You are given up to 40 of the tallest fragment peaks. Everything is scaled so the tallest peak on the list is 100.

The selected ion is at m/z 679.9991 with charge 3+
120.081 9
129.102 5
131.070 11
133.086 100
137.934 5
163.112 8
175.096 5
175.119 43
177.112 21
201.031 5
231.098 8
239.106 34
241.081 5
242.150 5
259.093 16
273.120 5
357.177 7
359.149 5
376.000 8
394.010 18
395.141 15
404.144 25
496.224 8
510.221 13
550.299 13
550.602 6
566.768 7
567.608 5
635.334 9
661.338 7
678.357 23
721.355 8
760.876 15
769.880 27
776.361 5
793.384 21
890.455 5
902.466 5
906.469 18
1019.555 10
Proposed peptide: EEIQPGDIVIIDQFIDR plus a calcium ion in place of two protons (+37.947 Da), site not determined
Confidence: 90%
Lower-ranked matches: none
Protein match: S-methyl-5'-thioadenosine phosphorylase (MTAP, Q13126)
Assigned peaks:
120.081 9 Imm-F
129.102 5 ?
131.070 11 ?
133.086 100 ?
137.934 5 ?
163.112 8 ?
175.096 5 ?
175.119 43 y1
177.112 21 ?
201.031 5 ?
231.098 8 a2
239.106 34 ?
241.081 5 b2-H2O
242.150 5 internal IQ
259.093 16 b2
273.120 5 y2-NH3
357.177 7 internal IDQ
359.149 5 ?
376.000 8 ?
394.010 18 ?
395.141 15 ?
404.144 25 ?
496.224 8 ?
510.221 13 ?
550.299 13 y4
550.602 6 ?
566.768 7 ?
567.608 5 ?
635.334 9 ?
661.338 7 ?
678.357 23 y5
721.355 8 y12(2+)
760.876 15 y13-H2O(2+)
769.880 27 y13(2+)
776.361 5 y6-NH3
793.384 21 y6
890.455 5 y15(2+)
902.466 5 ?
906.469 18 y7
1019.555 10 y8

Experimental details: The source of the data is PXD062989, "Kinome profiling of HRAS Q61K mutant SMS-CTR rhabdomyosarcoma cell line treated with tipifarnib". Taxonomy: Homo sapiens. Sample details: strain: SMS-CTR; material: rhabdomyosarcoma cell line; genotype: HRAS Q61K mutant; extract: multiplexed kinase inhibitor bead enrichment. Proteolysis: trypsin. These are HCD spectra acquired on Q Exactive HF.